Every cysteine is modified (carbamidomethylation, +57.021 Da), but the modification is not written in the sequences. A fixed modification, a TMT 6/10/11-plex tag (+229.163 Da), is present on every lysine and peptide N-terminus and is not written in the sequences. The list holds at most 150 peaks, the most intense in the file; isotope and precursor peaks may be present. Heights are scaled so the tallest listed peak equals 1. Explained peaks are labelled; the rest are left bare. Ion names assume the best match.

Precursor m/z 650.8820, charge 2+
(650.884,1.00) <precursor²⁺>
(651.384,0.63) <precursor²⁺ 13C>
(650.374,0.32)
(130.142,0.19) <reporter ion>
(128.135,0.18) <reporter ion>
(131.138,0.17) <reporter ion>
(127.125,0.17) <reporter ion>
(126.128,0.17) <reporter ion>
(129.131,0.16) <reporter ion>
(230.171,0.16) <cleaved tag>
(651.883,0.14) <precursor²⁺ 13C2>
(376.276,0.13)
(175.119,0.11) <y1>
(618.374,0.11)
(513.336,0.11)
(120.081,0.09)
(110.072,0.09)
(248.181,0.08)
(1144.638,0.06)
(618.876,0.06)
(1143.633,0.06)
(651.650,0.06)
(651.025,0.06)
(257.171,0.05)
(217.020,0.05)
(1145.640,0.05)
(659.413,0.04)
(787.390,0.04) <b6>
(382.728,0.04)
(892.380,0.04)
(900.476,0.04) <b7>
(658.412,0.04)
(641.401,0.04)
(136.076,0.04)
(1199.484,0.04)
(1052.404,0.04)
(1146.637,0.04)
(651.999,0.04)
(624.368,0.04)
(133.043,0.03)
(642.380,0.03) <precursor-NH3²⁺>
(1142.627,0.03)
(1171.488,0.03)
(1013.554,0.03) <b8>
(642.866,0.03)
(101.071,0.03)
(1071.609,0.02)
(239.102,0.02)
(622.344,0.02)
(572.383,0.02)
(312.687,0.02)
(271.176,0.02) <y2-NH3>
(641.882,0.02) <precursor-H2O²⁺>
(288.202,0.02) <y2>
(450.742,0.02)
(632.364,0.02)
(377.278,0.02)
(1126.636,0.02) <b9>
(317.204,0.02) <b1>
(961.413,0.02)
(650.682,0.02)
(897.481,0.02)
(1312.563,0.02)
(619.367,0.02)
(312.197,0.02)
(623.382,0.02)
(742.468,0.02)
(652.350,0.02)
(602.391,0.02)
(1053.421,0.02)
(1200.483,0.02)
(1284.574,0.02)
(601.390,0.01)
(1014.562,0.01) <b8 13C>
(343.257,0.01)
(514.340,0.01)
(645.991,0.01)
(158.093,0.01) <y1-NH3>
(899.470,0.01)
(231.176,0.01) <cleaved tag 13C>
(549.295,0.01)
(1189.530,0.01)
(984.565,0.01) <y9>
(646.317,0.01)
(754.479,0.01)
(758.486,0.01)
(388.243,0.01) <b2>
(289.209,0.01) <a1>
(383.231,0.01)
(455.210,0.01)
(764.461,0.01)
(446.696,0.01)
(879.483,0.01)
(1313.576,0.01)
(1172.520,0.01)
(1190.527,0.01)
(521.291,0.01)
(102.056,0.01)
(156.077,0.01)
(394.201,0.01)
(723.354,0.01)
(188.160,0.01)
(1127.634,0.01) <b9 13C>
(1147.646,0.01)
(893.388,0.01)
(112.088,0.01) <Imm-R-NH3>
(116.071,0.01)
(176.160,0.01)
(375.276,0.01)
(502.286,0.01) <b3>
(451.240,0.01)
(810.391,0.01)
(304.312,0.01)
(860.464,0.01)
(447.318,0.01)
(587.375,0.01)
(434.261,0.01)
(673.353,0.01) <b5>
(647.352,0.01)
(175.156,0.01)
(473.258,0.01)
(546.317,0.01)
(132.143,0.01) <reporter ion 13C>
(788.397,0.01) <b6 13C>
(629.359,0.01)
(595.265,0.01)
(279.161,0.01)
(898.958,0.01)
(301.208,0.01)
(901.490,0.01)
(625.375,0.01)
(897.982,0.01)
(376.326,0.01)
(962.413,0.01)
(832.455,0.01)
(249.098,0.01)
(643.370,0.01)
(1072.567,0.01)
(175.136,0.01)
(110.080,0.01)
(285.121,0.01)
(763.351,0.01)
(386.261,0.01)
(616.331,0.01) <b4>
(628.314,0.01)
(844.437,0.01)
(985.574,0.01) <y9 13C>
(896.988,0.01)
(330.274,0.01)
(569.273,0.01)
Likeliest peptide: SANNGNLLLR
Est. probability: 0.90
Modified residues: only the fixed ones
Intensity explained: 54%
Bonds covered: 9 of 9
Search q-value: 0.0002
Measured neutral mass: 1299.749 Da
Order not shown by the fragments: none

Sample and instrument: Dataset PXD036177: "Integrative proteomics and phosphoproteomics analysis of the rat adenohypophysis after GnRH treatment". The biological source of the sample is Rattus norvegicus. Sample details: material: adenohypophysis; multiplexed conditions: negative control and GnRH (gonadorelin) treated. The peptides come from proteins digested with trypsin. MS instrument: Q Exactive HF | fragmentation: HCD.